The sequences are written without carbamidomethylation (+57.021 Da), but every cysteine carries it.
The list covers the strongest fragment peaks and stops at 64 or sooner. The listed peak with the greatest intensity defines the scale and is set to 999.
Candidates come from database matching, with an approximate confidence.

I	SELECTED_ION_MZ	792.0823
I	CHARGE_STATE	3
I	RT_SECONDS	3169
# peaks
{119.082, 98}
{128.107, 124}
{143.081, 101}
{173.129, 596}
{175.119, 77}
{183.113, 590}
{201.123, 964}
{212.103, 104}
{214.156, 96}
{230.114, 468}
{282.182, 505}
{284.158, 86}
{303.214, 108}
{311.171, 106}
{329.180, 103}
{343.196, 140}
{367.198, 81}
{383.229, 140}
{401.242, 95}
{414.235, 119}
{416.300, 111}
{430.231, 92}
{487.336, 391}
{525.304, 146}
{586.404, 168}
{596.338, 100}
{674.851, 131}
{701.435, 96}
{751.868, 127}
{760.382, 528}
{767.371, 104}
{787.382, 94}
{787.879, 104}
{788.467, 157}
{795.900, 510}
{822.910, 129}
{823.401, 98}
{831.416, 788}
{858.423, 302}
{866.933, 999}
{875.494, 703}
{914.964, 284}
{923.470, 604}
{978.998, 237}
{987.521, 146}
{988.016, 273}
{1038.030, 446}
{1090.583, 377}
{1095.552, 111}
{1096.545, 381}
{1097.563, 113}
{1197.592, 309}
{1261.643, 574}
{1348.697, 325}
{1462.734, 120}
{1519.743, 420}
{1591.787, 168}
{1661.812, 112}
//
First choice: VTVTQLAAAGNSGNSQSSDVALRK (firm)
PTMs: none
Molecular formula: C97H168N32O37
Monoisotopic mass: 2373.2248 Da
Mass error: +0.1 ppm
Source protein: RRM domain-containing protein (A0A3Q7EXW0)
Location: 150-173
Taxon: Solanum lycopersicum
Measured neutral mass: 2373.225 Da
Fragment assignments: 143.081 internal AA, 173.129 a2, 183.113 b2-H2O, 201.123 b2, 212.103 internal TQ-H2O, 230.114 internal TQ, 282.182 b3-H2O, 303.214 y2, 343.196 internal TQL, 383.229 b4-H2O, 401.242 b4, 414.235 internal TQLA, 416.300 y3, 430.231 internal TVTQ, 487.336 y4, 586.404 y5, 674.851 y13^2, 701.435 y6, 751.868 y15-NH3^2, 760.382 y15^2, 787.382 y16-NH3^2, 787.879 y16-NH3^2 13C, 788.467 y7, 795.900 y16^2, 822.910 y17-NH3^2, 831.416 y17^2, 858.423 y18-NH3^2, 866.933 y18^2, 875.494 y8, 914.964 y19-NH3^2, 923.470 y19^2, 978.998 y20-NH3^2, 987.521 y20^2, 988.016 y20^2 13C, 1038.030 y21^2, 1090.583 y10, 1096.545 b12-NH3, 1261.643 y12, 1348.697 y13, 1462.734 y14, 1519.743 y15, 1661.812 y17

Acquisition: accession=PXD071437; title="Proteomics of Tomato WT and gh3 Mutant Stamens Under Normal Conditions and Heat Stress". Species sampled: Solanum lycopersicum. Sample conditions: strain: Micro-Tom; material: stamens from 10 mm floral buds. The protein sample was treated with trypsin for digestion. MS instrument: Q Exactive.